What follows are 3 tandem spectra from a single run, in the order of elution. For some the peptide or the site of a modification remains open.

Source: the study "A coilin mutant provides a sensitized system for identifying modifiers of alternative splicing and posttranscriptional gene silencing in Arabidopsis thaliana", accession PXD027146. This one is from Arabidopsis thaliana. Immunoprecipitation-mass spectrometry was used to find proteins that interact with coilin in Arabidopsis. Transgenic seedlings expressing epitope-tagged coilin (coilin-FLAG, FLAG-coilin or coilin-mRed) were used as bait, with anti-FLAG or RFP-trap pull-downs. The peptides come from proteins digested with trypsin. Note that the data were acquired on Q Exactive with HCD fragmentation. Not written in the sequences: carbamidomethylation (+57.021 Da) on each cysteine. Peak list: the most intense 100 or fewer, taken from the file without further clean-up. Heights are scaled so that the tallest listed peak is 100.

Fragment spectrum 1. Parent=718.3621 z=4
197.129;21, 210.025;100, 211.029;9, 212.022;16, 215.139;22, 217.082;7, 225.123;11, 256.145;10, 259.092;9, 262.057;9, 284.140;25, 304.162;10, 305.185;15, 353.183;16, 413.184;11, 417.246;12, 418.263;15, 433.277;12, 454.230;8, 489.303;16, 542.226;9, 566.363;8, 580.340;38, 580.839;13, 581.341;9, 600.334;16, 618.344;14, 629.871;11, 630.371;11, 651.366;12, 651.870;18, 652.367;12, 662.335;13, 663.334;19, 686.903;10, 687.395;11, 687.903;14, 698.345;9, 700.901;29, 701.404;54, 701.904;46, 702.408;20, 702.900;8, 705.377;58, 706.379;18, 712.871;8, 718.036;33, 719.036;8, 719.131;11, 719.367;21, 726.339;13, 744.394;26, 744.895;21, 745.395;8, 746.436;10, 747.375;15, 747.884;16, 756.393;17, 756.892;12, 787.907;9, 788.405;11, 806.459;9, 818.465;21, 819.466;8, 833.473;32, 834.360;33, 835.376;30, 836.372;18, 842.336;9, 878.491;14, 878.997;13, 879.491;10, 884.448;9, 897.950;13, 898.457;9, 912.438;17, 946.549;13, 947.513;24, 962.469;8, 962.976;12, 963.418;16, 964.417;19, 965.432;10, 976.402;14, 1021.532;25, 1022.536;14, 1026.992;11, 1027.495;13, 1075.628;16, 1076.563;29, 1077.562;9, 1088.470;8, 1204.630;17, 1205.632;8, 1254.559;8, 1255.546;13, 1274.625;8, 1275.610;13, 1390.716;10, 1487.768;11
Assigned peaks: 215.14 -> a2; 225.12 -> b2-H2O; 353.18 -> b3-H2O; 417.25 -> y8++; 433.28 -> y4; 454.23 -> b4-H2O; 744.39 -> y13++; 744.90 -> y13++ isotope; 745.40 -> y13++ 2nd isotope; 746.44 -> y7; 787.91 -> y14++; 788.41 -> y14++ isotope; 833.47 -> y8; 946.55 -> y9; 1204.63 -> y11; 1205.63 -> y11 isotope; 1390.72 -> y12; 1487.77 -> y13
Candidate sequences:
- ELQTPAKENGEVSPWEELSEALSAKK	90%
Bonds covered: 8 of 25 | Source protein: Coilin (COIL, Q8RWK8) | Species: Arabidopsis thaliana | Residues whose order the peaks leave open: E1-V12, E20-L22, S23-K26

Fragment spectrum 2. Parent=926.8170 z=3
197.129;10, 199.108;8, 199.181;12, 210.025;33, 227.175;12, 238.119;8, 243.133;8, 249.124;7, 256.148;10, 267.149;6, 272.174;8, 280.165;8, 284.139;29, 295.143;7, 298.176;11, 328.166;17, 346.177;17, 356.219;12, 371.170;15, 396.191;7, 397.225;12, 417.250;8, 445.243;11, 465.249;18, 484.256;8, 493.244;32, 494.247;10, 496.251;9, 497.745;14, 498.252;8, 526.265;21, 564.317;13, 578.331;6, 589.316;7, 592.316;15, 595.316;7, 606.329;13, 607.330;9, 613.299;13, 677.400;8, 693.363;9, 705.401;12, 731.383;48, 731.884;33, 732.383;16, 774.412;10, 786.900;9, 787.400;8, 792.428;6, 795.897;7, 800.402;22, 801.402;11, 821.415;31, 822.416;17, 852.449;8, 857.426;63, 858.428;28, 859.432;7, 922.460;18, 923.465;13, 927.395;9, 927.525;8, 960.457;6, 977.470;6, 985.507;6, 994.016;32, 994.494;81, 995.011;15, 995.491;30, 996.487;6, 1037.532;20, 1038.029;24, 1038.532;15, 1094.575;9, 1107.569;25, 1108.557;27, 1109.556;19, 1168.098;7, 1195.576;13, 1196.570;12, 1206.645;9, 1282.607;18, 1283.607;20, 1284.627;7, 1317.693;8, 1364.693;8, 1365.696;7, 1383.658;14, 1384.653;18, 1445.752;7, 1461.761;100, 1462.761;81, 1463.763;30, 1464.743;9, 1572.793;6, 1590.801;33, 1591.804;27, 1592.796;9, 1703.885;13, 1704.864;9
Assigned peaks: 197.13 -> b2; 199.11 -> internal PT; 243.13 -> internal IE; 249.12 -> internal TF; 267.15 -> internal FF-CO; 272.17 -> y2; 280.17 -> b3-H2O; 284.14 -> internal PW; 295.14 -> internal FF; 298.18 -> b3; 328.17 -> internal PTF-H2O; 346.18 -> internal PTF; 371.17 -> internal SPW; 396.19 -> internal TFF; 397.23 -> internal PWI; 417.25 -> a4; 445.24 -> b4; 484.26 -> internal ISPW; 493.24 -> internal PTFF; 494.25 -> internal PTFF isotope; 497.75 -> y9++; 526.27 -> internal PWIE; 564.32 -> a5; 589.32 -> y5; 592.32 -> b5; 595.32 -> y11-NH3++; 606.33 -> internal PTFFI; 607.33 -> internal PTFFI isotope; 677.40 -> a6; 693.36 -> internal PTFFIS; 705.40 -> b6; 731.38 -> y14++; 731.88 -> y14++ isotope; 732.38 -> y14++ 2nd isotope; 774.41 -> b7-H2O; 786.90 -> y15-H2O++; 787.40 -> y15-H2O++ isotope; 792.43 -> b7; 795.90 -> y15++; 800.40 -> y7; 801.40 -> y7 isotope; 852.45 -> y16++; 857.43 -> y8; 858.43 -> y8 isotope; 859.43 -> y8 2nd isotope; 977.47 -> y9-NH3; 994.02 -> y18++; 994.49 -> y9; 995.49 -> y9 isotope; 996.49 -> y9 2nd isotope; 1037.53 -> y19++; 1038.03 -> y19++ isotope; 1038.53 -> y19++ 2nd isotope; 1107.57 -> y10; 1206.65 -> y11; 1317.69 -> b11; 1364.69 -> y13; 1365.70 -> y13 isotope; 1461.76 -> y14; 1462.76 -> y14 isotope; 1463.76 -> y14 2nd isotope; 1572.79 -> b14; 1590.80 -> y15; 1591.80 -> y15 isotope; 1592.80 -> y15 2nd isotope; 1703.89 -> y16
Candidate sequences:
- VPTFFISPWIEPGTVIHGPNGPYPR	50%
- VPTFFISPWIEPGTVLHGPNGPYPR	50%
These differ only by I and L, which have the same mass.

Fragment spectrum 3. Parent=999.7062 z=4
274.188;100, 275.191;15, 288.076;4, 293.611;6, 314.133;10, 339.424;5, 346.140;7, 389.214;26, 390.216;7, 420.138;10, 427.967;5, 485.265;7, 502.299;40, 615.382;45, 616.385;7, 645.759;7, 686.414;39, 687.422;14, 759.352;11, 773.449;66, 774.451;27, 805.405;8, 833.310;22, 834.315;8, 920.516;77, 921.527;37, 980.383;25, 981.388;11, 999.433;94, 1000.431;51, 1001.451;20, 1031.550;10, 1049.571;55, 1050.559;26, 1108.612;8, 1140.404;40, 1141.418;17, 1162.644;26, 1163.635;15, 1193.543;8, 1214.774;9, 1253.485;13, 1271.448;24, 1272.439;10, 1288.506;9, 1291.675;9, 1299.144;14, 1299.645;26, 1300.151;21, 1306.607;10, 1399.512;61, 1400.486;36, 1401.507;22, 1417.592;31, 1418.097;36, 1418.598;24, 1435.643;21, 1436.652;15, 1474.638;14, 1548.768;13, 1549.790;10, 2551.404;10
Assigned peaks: 274.19 -> y2; 275.19 -> y2 isotope; 314.13 -> internal PDT; 389.21 -> y3; 390.22 -> y3 isotope; 420.14 -> internal CMQ; 485.27 -> y4-NH3; 502.30 -> y4; 615.38 -> y5; 616.39 -> y5 isotope; 686.41 -> y6; 687.42 -> y6 isotope; 773.45 -> y7; 774.45 -> y7 isotope; 833.31 -> b7; 834.32 -> b7 isotope; 920.52 -> y8; 921.53 -> y8 isotope; 980.38 -> b8; 981.39 -> b8 isotope; 1031.55 -> y9-H2O; 1049.57 -> y9; 1140.40 -> b9; 1162.64 -> y10; 1271.45 -> b10; 1291.68 -> y11; 1299.14 -> y23++; 1299.65 -> y23++ isotope; 1300.15 -> y23++ 2nd isotope; 1399.51 -> b11; 1417.59 -> b24++; 1418.10 -> b24++ isotope; 1418.60 -> b24++ 2nd isotope
Candidate sequences:
- KTEEDDDFCMQPDTSLYKEDGSLEIEFSALLDVR	90%
Bonds covered: 15 of 33 | Source protein: Coilin (COIL, Q8RWK8) | Species: Arabidopsis thaliana | Residues whose order the peaks leave open: K1-D7, P12-L23, V33-R34